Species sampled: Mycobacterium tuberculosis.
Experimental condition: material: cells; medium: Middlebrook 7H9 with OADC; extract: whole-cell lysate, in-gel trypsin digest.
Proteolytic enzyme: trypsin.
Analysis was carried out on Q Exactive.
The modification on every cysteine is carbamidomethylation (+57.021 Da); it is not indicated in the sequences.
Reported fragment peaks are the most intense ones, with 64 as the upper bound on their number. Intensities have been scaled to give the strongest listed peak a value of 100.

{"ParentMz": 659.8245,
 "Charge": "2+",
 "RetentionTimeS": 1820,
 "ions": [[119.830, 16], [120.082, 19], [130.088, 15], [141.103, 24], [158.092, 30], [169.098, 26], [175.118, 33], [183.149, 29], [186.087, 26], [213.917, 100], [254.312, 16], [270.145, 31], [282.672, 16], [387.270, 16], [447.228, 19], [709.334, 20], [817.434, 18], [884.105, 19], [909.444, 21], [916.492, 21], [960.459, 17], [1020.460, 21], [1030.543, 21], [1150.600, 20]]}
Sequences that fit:
#1 NAGCVVTDDVIR 90%
PTMs: only the fixed ones
Molecular formula: C53H91N17O20S
Error: -0.2 ppm
Intensity explained: 24%
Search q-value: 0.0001
Protein: Beta-carbonic anhydrase 1 (mtcA1, P9WPJ7)
Species: Mycobacterium tuberculosis
Annotated peaks:
ion	m/z
y1	175.118
a2	158.092
b2	186.087
y8	916.492
y7	817.434
y3	387.270